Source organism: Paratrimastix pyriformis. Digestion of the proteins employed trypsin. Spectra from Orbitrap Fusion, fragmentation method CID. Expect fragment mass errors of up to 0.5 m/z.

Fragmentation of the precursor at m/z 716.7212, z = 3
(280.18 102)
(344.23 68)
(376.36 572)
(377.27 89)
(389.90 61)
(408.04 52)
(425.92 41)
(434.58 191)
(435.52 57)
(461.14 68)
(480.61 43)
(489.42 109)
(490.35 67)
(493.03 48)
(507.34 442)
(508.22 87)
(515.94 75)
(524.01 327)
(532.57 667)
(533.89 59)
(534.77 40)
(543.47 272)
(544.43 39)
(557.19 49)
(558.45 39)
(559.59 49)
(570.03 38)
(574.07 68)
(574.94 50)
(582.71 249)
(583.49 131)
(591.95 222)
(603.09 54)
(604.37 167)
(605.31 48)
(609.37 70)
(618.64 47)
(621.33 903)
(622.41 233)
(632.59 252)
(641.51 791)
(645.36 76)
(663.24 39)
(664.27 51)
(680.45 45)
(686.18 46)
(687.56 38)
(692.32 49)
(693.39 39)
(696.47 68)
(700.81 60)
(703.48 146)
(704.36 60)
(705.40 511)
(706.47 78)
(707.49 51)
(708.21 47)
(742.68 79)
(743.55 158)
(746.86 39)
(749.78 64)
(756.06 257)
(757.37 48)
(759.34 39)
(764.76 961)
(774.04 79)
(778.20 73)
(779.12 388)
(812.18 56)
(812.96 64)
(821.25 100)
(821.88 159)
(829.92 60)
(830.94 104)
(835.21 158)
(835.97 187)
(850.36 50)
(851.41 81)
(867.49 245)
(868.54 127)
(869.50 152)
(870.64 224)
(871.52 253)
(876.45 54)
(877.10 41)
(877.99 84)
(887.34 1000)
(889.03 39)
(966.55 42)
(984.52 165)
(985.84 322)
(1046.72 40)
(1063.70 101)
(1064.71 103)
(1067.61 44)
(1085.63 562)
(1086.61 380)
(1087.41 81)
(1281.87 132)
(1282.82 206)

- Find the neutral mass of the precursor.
  Multiplying (m/z − 1.00728) by 3 gives a neutral mass of 2147.142 Da.

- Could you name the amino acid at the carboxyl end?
  It is lysine (K).

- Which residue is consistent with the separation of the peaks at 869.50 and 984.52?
  Gap of 115.02 observed, consistent with residue mass 115.03 for aspartate (D).

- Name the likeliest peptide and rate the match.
  (+229.16)-YSEFLDTPVFVNMK(+229.16)
Match probability: 99%
Alternative assignments: nothing close

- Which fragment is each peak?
  376.36 y1; 377.27 y1 isotope; 434.58 y5^2+; 507.34 y2; 508.22 y2 isotope; 532.57 y7^2+; 543.47 b7^2+; 582.71 y8^2+ or b8-18^2+; 591.95 b8^2+; 604.37 y3-17; 605.31 y3-17 isotope; 609.37 b3; 621.33 y3; 622.41 y3 isotope; 641.51 b9^2+; 703.48 y4-17; 704.36 y4-17 isotope; 764.76 b11^2+; 821.88 b12^2+; 835.21 y12^2+; 851.41 b5-18; 867.49 y5; 868.54 y5 isotope; 869.50 b5; 887.34 b13^2+; 984.52 b6; 1063.70 y7; 1085.63 b7; 1086.61 b7 isotope

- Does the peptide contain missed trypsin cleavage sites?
  It has none.